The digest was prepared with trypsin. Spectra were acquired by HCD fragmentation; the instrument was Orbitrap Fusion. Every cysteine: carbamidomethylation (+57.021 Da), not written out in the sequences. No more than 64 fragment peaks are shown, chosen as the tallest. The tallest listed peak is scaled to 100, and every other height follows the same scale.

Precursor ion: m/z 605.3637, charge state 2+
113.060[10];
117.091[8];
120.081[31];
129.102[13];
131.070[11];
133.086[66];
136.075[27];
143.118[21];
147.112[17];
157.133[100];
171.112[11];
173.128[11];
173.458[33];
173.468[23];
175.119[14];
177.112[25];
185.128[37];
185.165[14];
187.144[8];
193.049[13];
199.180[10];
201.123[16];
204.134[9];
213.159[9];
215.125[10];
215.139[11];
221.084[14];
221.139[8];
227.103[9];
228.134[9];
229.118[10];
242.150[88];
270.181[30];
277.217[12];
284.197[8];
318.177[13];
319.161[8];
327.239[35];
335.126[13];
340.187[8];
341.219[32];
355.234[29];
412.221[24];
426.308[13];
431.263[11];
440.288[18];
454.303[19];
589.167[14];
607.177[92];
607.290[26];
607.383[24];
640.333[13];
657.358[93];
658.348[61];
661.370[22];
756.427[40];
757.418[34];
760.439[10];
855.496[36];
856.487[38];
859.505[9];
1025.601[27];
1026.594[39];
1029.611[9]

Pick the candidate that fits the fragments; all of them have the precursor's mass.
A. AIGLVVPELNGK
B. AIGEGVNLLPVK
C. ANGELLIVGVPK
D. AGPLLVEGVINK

A, namely AIGLVVPELNGK. Matched b and y ions by option: 12 for A, 4 for B, 1 for C and 1 for D.

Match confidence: 99%
Fragment ions:
157.133 a2
657.358 y6
242.150 b3
756.427 y7
185.128 b2
855.496 y8
327.239 a4
270.181 int GLV
355.234 b4
1025.601 y10
454.303 b5
147.112 y1
640.333 y6-NH3
129.102 y1-H2O
318.177 y3
426.308 a5
431.263 y4
204.134 y2
284.197 int IGL
340.187 int PEL